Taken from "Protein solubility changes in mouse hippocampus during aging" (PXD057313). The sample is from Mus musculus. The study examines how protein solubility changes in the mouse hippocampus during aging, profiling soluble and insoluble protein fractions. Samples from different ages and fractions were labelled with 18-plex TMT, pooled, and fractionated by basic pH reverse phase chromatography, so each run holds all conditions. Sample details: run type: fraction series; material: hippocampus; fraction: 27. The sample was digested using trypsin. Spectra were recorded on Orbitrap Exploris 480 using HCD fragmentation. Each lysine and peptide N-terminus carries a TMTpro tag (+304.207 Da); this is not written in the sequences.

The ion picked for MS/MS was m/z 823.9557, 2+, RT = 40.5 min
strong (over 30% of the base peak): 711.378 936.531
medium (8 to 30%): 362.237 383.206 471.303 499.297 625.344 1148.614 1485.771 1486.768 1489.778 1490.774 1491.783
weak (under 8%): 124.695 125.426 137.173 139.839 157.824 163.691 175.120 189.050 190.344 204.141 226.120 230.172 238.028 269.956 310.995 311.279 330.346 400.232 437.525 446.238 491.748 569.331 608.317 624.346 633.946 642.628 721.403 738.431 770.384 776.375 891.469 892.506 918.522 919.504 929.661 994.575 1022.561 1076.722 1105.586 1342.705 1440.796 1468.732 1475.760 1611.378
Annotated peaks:
  175.120 y1
  400.232 y3
  625.344 y5
  738.431 y6
  936.531 y8
  1148.614 y10
  362.237 b1
  499.297 b2
  711.378 b4
  1022.561 b7
  624.346 b9++
  383.206 y3-NH3
  608.317 y5-NH3
  721.403 y6-NH3
  918.522 y8-H2O
  919.504 y8-NH3
  891.469 b6-H2O
  446.238 b6-H2O++
  471.303 a2
  994.575 a7
  226.120 PQ internal
Top candidate: GHPDPTLPQPQR
Estimated confidence: confident
Not ruled out: nothing close
Mods: only the fixed ones
Precursor error: +6.5 ppm
Bonds covered: 7 of 11
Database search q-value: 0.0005
Source protein: Palmitoyl thioesterase CPT1C (Cpt1c, Q8BGD5)
Position in protein: 502-513
Order not shown by the fragments: P3-D4, P5-T6, P8-Q9, P10-Q11